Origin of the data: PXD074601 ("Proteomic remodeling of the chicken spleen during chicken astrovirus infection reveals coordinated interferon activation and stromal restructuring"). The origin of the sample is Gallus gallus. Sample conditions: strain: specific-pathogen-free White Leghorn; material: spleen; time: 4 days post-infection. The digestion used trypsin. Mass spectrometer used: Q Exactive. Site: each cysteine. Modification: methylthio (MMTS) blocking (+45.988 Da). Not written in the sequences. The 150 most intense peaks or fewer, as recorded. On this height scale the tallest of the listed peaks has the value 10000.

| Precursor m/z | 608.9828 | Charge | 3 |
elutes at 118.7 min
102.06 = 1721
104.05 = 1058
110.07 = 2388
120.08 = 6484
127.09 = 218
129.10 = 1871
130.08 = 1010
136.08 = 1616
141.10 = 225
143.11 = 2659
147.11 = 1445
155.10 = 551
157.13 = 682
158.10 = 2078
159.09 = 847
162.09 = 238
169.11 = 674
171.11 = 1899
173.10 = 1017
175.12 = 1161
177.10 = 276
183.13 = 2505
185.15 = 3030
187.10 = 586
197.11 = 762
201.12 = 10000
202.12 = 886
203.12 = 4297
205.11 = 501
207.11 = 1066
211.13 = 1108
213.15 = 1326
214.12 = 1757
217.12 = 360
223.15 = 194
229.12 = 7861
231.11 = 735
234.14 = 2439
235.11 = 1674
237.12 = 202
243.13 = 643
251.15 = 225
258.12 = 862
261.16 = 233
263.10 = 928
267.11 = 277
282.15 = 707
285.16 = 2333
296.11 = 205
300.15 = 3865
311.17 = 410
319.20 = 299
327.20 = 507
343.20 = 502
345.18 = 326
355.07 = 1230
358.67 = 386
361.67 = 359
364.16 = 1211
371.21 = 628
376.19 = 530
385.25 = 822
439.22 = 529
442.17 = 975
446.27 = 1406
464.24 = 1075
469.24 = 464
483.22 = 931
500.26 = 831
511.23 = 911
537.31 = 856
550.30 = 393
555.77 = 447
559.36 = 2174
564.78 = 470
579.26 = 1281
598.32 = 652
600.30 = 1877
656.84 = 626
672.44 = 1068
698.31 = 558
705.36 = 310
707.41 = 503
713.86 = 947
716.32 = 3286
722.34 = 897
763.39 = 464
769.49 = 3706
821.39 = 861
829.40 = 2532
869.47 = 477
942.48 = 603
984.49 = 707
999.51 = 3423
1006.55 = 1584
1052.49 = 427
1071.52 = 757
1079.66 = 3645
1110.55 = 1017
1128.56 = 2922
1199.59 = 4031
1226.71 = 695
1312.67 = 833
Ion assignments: y1 = 147.11, y4 = 464.24, y5 = 579.26, y6 = 716.32, y6 2+ = 358.67, y7 = 829.40, y8 = 942.48, y9 = 999.51, y9 2+ = 500.26, y10 = 1128.56, y10 2+ = 564.78, y11 = 1199.59, y11 2+ = 600.30, y12 = 1312.67, y12 2+ = 656.84, y13 2+ = 713.86, y14 2+ = 763.39, b2 = 229.12, b3 = 300.15, y1-H2O = 129.10, y2-NH3 = 217.12, y3-H2O = 345.18, y6-H2O = 698.31, y10-H2O = 1110.55, y10-H2O 2+ = 555.77, int. AVN = 285.16, int. VNL = 327.20, immonium E = 102.06, immonium H = 110.07
Suggested sequence: VEAVNLAEGIIHDTESK (almost certain, 99%)
Chemical formula: C78H129N21O29
Monoisotopic mass: 1823.9265 Da
Explained intensity: 36%
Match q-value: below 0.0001
Species: Gallus gallus
Precursor neutral mass: 1823.927 Da
Stretches of unproven order: V1-E2, T14-S16